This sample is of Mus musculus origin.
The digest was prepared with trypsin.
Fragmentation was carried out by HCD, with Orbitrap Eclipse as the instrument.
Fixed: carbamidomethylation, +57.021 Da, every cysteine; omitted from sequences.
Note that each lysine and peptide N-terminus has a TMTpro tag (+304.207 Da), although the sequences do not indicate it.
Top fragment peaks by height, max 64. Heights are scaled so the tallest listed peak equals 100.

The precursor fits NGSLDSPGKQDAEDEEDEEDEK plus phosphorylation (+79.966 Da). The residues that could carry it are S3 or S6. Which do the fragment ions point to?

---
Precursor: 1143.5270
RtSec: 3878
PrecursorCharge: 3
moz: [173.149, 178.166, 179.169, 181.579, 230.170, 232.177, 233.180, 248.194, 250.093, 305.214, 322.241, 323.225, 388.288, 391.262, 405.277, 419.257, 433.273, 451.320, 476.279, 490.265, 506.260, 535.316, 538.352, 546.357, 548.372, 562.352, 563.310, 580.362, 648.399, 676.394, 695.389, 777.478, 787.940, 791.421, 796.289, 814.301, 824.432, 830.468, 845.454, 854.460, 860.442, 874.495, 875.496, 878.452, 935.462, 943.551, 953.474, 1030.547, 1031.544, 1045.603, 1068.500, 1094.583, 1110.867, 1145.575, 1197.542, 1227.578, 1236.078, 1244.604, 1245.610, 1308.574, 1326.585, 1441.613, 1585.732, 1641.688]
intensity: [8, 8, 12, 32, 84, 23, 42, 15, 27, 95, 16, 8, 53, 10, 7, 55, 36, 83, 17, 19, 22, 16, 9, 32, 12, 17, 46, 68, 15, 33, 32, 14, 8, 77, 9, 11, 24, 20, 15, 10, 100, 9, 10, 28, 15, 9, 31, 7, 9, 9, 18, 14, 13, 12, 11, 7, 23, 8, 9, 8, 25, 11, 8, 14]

Result: site S6, NGSLDS[Phospho]PGKQDAEDEEDEEDEK. The fragment evidence, b3 at 563.310, b4 at 676.394 and b5 at 791.421, agrees with S6 but not with S3.

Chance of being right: 99%
Peaks accounted for: tag ion 305.214 | a1 391.262 | b1 419.257 | y1 451.320 | b2 476.279 | a3 535.316 | y2-H2O 562.352 | b3 563.310 | y2 580.362 | a4 648.399 | b4 676.394 | y3 695.389 | b10-H3PO4++ 787.940 | b5 791.421 | y4 824.432 | int(PGKQD) 830.468 | b11-H3PO4++ 845.454 | b6-H3PO4 860.442 | y5-H2O 935.462 | y5 953.474 | y6 1068.500 | precursor-H3PO4+++ 1110.867 | y7 1197.542 | y16-NH3++ 1227.578 | y16++ 1236.078 | y8-H2O 1308.574 | y8 1326.585 | y9 1441.613 | y11 1641.688